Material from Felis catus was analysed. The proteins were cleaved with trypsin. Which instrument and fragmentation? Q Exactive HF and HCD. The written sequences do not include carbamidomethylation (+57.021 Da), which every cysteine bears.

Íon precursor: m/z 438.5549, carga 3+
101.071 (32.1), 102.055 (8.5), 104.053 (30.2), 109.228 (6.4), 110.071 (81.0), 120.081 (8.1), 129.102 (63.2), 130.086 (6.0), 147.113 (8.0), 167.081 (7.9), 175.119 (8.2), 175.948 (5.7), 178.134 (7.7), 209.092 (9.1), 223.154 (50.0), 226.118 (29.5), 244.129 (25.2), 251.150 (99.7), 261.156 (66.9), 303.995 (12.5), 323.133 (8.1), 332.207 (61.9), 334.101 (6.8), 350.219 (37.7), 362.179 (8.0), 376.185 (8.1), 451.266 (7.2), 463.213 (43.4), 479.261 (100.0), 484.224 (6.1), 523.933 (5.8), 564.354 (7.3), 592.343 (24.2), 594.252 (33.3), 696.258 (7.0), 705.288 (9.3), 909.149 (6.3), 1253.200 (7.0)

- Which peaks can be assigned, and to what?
  147.113 -> y1 +K; 261.156 -> y2 +N; 376.185 -> y3 +D; 463.213 -> y4 +S; 594.252 -> y5 +M; 251.150 -> b2 +HL; 350.219 -> b3 +V; 479.261 -> b4 +E; 592.343 -> b5 +L; 129.102 -> y1-H2O; 130.086 -> y1-NH3; 244.129 -> y2-NH3; 705.288 -> y6-NH3; 332.207 -> b3-H2O; 223.154 -> a2; 451.266 -> a4; 564.354 -> a5; 101.071 -> Q immonium; 102.055 -> E immonium; 104.053 -> M immonium; 110.071 -> H immonium

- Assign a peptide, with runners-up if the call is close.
  HLVELQMSDNK
Match probability: 0.99

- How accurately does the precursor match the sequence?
  -1.3 ppm, based on a calculated m/z of 438.5555.

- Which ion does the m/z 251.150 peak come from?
  At m/z 251.150 the ion is b2, which denotes the first 2 residues (HL), charge 1+.